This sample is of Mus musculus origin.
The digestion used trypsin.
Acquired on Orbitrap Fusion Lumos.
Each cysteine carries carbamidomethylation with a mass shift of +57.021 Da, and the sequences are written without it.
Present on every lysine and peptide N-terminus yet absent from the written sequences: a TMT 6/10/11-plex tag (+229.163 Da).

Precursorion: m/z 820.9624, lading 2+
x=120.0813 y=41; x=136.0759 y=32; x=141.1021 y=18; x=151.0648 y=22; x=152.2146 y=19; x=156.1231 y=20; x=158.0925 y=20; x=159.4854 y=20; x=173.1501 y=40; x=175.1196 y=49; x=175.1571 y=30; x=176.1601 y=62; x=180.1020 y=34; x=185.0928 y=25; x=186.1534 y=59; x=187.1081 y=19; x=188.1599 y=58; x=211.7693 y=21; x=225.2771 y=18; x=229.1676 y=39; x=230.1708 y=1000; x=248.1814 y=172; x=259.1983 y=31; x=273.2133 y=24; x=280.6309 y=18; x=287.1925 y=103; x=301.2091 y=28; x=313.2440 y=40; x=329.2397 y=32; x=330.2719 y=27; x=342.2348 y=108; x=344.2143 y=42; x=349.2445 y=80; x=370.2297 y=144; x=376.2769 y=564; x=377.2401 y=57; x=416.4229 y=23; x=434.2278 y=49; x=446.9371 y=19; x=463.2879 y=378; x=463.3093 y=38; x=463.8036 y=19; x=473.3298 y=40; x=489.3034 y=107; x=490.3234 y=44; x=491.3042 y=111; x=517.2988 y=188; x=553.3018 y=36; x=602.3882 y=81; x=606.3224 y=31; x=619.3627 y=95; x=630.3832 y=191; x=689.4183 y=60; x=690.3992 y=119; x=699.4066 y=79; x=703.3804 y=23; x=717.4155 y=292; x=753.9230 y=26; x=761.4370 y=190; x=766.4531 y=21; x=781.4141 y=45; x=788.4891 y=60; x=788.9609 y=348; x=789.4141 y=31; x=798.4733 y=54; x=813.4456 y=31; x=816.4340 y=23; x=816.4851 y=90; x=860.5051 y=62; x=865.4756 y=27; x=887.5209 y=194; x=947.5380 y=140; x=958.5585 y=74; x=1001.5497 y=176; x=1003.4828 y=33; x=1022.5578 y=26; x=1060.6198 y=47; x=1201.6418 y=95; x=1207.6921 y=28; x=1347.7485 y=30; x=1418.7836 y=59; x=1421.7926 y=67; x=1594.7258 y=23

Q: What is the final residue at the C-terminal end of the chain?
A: Lysine, i.e. K.

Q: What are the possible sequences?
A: GM(+15.99)FLSVAAQDK
How sure: 0.99
Not ruled out: nothing close

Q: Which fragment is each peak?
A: 376.2769 is y1 | 491.3042 is y2 | 619.3627 is y3 | 690.3992 is y4 | 761.4370 is y5 | 860.5051 is y6 | 947.5380 is y7 | 1060.6198 is y8 | 1207.6921 is y9 | 287.1925 is b1 | 434.2278 is b2 | 781.4141 is b5 | 1022.5578 is b8 | 370.2297 is b2-CH4SO | 517.2988 is b3-CH4SO | 630.3832 is b4-CH4SO | 717.4155 is b5-CH4SO | 816.4851 is b6-CH4SO | 887.5209 is b7-CH4SO | 958.5585 is b8-CH4SO | 1201.6418 is b10-CH4SO | 259.1983 is a1 | 553.3018 is a3 | 788.9609 is precursor-CH4SO 2+ | 120.0813 is imm F | 230.1708 is tag ion

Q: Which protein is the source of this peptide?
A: Sushi domain-containing protein 2 (Susd2, Q9DBX3), residues 545 to 555.

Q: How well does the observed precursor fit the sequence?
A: Error in ppm: +5.7 (calculated m/z 820.9577).